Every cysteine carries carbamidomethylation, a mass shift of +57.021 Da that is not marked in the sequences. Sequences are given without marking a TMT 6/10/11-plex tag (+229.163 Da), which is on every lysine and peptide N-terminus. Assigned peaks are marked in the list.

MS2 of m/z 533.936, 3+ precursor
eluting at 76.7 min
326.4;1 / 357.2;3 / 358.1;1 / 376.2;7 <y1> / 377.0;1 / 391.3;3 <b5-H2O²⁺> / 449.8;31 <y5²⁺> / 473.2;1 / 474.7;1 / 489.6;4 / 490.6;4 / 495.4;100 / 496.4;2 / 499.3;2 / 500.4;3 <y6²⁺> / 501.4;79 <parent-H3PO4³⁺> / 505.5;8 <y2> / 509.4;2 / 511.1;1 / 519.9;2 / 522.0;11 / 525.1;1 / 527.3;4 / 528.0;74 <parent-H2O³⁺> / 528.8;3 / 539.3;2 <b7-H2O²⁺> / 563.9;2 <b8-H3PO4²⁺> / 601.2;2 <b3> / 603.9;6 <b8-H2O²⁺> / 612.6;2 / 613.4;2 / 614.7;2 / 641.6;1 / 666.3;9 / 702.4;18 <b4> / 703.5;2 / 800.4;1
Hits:
- ELETPS[Phospho]EEK (prob. 0.95)
PTMs: phosphorylation on S6
Monoisotopic mass: 1598.7846 Da
Protein: Brevican core protein (Bcan, Q61361)
Taxon: Mus musculus
Neutral mass: 1598.786 Da
Stretches of unproven order: E1-E3, P5-E7

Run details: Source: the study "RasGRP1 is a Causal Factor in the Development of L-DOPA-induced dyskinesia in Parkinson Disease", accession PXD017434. Sample from Mus musculus. Sample details: material: striatum; treatment: L-DOPA; extract: phosphopeptide enrichment (Fe-NTA). Digestion: trypsin. Precursors were fragmented using CID; instrument: Orbitrap Fusion. MS2 resolution: low (0.5 m/z tolerance).